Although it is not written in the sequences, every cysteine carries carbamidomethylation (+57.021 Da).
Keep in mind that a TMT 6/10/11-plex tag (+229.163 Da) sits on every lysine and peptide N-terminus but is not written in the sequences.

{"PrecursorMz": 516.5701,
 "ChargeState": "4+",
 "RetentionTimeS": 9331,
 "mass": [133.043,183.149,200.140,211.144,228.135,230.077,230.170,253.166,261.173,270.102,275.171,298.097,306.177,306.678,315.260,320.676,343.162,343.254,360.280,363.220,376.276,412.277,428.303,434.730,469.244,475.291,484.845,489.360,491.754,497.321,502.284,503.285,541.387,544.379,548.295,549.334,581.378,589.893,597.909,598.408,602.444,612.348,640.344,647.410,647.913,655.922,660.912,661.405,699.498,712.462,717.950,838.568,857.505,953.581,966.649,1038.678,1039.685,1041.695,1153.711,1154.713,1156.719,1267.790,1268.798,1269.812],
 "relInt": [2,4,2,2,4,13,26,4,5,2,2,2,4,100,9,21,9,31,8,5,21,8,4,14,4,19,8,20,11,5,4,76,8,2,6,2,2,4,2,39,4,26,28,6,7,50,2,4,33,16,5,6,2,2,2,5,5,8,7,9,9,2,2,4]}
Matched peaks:
mz,ion
133.043,imm C(cam)
183.149,internal PL-CO
200.140,internal NL-CO
211.144,internal PL
228.135,internal NL
230.077,internal DN
230.170,intact tag
270.102,internal CH-CO
298.097,internal CH
315.260,a1
320.676,b3^2
343.162,internal LDN
343.254,b1
376.276,y1
428.303,y5^2
434.730,b5^2
475.291,a2
484.845,y6^2
489.360,y2
491.754,b6^2
497.321,internal NLLR
503.285,b2
541.387,y7^2
548.295,b7^2
589.893,y8-NH3^2
598.408,y8^2
602.444,y3
612.348,a3
640.344,b3
647.410,y9-NH3^2
647.913,y9-NH3^2 iso1
655.922,y9^2
699.498,y4
712.462,y10^2
838.568,y5-NH3
Best match: LCHLDNLLRPLLK, probability 0.99
Modifications: only the fixed ones | Formula: C88[13C]8H165N23[15N]2O22S | Theoretical neutral mass: 2062.2491 Da | Explained intensity: 71% | Backbone bonds with an ion: 12 of 12 | Species: Homo sapiens | Observed mass: 2062.251 Da | Residues whose order the peaks leave open: none

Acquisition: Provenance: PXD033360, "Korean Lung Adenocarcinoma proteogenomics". Sample origin: Homo sapiens. The proteins had been digested by trypsin. Instrument = Q Exactive; fragmentation = HCD.